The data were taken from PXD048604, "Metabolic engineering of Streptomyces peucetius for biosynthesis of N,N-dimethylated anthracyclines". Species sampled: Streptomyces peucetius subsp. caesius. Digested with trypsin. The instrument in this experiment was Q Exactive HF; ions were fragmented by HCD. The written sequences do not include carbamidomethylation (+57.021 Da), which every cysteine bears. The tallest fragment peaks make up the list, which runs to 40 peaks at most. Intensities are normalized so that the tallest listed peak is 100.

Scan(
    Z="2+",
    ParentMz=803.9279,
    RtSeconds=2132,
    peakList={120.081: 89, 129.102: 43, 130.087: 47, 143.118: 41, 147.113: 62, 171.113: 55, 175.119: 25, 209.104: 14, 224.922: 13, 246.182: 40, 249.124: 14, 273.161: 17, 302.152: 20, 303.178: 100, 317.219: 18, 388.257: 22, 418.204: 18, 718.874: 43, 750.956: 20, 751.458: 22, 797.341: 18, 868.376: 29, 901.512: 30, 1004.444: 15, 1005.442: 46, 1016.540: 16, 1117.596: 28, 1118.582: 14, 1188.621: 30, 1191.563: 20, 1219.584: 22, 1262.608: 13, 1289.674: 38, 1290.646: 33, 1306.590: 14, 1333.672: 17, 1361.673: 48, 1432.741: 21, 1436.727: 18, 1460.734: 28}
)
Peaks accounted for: 147.11 [y1], 246.18 [y2], 317.22 [y3], 388.26 [y4], 901.51 [y8], 1016.54 [y9], 1117.60 [y10], 1188.62 [y11], 1289.67 [y12], 1436.73 [y13], 718.87 [y13++], 171.11 [b2], 1290.65 [b12], 1361.67 [b13], 1460.73 [b14], 129.10 [y1-H2O], 130.09 [y1-NH3], 143.12 [a2], 1333.67 [a13], 1432.74 [a14], 249.12 [int. FT], 120.08 [F immonium]
Interpretation: VAFTATDERVEAAVK
Estimated confidence: 99%
Alternatives: nothing close
PTMs: none | Chemical formula: C70H115N19O24 | Bond coverage: 10 of 14 | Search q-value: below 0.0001 | Protein: Succinyldiaminopimelate transaminase (dapC, A0ABY6IBH6) | Protein's organism: Streptomyces peucetius | Observed mass: 1605.841 Da | Residues whose order the peaks leave open: V1-A2, E8-E11